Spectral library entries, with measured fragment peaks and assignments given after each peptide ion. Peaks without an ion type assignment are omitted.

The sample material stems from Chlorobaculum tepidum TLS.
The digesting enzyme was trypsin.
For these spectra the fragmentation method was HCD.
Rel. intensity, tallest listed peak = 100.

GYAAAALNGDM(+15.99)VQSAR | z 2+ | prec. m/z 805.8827
	929.445 [100] y9-CH4SO
	292.130 [84] b3
	1042.529 [84] y10-CH4SO
	1113.566 [83] y11-CH4SO
	993.443 [57] y9
	221.092 [54] b2
	1184.604 [52] y12-CH4SO
	815.402 [49] y8-CH4SO
	1106.528 [41] y10
	1177.564 [38] y11
	193.097 [37] a2
	643.354 [37] y6-CH4SO
	879.400 [37] y8
	363.167 [29] b4
	434.204 [24] b5
	406.210 [23] a5
	1248.602 [22] y12
	333.189 [22] y3
	214.119 [22] int AAA
	1255.640 [17] y13-CH4SO
	461.248 [17] y4
	707.352 [17] y6
	335.172 [14] a4
	505.242 [14] b6
	560.317 [13] y5
	477.247 [12] a6
	758.380 [10] y7-CH4SO
	822.379 [8] y7
	285.156 [8] int LNG
	246.156 [8] y2
	976.416 [7] y9-NH3
	1319.640 [6] y13
	1089.503 [6] y10-NH3
	1326.677 [5] y14-CH4SO
	444.221 [5] y4-NH3
	235.108 [5] int YA
	228.134 [4] int LN
	320.092 [4] int GDM(+15.99)
	306.146 [4] int YAA
	1231.575 [4] y12-NH3
	1160.539 [4] y11-NH3
Assignment confidence: 99%